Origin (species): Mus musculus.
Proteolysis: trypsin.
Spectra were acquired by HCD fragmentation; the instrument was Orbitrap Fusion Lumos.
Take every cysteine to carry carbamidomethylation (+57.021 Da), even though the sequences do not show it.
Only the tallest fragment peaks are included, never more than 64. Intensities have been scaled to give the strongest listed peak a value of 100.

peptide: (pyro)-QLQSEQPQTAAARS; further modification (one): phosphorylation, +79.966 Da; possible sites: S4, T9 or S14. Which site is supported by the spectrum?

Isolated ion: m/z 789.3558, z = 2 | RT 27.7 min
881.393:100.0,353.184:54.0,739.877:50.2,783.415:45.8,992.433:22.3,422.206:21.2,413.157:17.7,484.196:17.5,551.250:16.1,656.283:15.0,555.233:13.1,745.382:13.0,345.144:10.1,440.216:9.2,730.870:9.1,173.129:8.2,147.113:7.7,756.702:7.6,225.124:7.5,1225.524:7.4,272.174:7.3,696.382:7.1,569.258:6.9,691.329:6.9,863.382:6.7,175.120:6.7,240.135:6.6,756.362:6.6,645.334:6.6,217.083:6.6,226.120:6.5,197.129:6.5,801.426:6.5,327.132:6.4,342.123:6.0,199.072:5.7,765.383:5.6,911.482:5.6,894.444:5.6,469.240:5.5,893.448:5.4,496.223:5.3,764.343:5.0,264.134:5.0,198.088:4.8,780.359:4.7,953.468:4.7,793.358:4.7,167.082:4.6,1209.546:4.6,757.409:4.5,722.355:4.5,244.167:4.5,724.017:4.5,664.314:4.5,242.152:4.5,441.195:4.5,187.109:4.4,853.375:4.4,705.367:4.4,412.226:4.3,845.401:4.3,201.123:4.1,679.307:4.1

The assignment to S14 agrees with y3 at 413.157, y4 at 484.196 and y5 at 555.233, while the assignment to T9 does not. Ion evidence (y3 at 413.157, y4 at 484.196 and y8 at 881.393) fits S14, not S4. The residue carrying it is S14: (pyro)-QLQSEQPQTAAARS(ph).

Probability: 99%
Fragment matches: 197.129 = a2; 199.072 = int(SE-H2O); 217.083 = int(SE); 225.124 = b2; 226.120 = int(QP); 242.152 = int(LQ); 327.132 = int(QSE-H2O); 342.123 = y2; 345.144 = int(QSE); 353.184 = b3; 413.157 = y3; 422.206 = b4-H2O; 440.216 = b4; 441.195 = y8^2+; 469.240 = int(PQTAA); 484.196 = y4; 496.223 = y9-H2O^2+; 551.250 = b5-H2O; 555.233 = y5; 569.258 = b5; 656.283 = y6; 679.307 = b6-H2O; 780.359 = p-H2O^2+; 783.415 = y8-H3PO4; 863.382 = y8-H2O; 881.393 = y8; 911.482 = y9-H3PO4; 992.433 = y9-NH3; 1225.524 = y11